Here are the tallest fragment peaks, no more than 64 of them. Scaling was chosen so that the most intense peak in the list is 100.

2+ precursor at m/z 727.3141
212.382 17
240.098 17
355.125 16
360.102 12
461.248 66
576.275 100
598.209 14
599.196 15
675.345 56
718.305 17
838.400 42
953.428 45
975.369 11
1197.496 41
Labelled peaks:
- 461.248: y5
- 576.275: y6 +D
- 675.345: y7 +V
- 838.400: y8 +Y
- 953.428: y9 +D
- 1197.496: y11 +DE
- 240.098: b2-NH3
- 355.125: b3-NH3
- 598.209: b5-H2O
- 599.196: b5-NH3
- 975.369: b8-H2O
- 718.305: p-H2O²⁺
- 360.102: int. DED
Sequence: QQDEDYVDGSAAR (almost certain)
Monoisotopic mass: 1452.6117 Da; Mass error: +1.3 ppm; Matched intensity: 96%; Bonds covered: 6 of 12; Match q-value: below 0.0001

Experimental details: Derived from Microbacterium sp. Recorded for this sample: strain: Viu2A. The sample was digested using trypsin. The data come from Q Exactive HF.